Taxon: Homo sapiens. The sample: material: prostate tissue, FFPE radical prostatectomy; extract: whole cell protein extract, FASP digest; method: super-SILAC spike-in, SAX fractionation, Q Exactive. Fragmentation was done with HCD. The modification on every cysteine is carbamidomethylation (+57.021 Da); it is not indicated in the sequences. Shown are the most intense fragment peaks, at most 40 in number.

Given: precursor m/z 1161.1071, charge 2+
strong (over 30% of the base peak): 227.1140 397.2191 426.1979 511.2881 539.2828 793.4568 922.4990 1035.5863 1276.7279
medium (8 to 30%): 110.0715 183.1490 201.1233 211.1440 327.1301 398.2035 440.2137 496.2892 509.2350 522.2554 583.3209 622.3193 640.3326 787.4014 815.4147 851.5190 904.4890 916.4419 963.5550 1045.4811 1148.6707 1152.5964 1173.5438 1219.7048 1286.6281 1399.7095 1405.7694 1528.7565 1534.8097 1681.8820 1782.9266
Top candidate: LPDNVTFEEGALIEPLSVGIHA (0.99)
PTMs: none; Calculated monoisotopic mass: 2320.1951 Da; Explained intensity: 92%; Source protein: Sorbitol dehydrogenase (SORD, Q00796); Protein positions: 143-164; Order taken from the database: L1-P2, D3-N4, P15-L16, G19-I20, H21-A22
Peak annotations: [(110.07, "imm. H"), (183.15, "a2"), (201.12, "internal VT"), (211.14, "b2"), (227.11, "y2"), (327.13, "internal PDN"), (397.22, "y4"), (426.20, "internal PDNV"), (440.21, "b4"), (496.29, "y5"), (511.29, "a5"), (522.26, "b5-NH3"), (539.28, "b5"), (583.32, "y6"), (622.32, "b6-H2O"), (640.33, "b6"), (787.40, "b7"), (793.46, "y8"), (904.49, "y9-H2O"), (916.44, "b8"), (922.50, "y9"), (1035.59, "y10"), (1045.48, "b9"), (1148.67, "y11"), (1152.60, "prec-NH3^2"), (1173.54, "b11"), (1219.70, "y12"), (1276.73, "y13"), (1286.63, "b12"), (1399.71, "b13"), (1405.77, "y14"), (1528.76, "b14"), (1534.81, "y15"), (1681.88, "y16"), (1782.93, "y17")]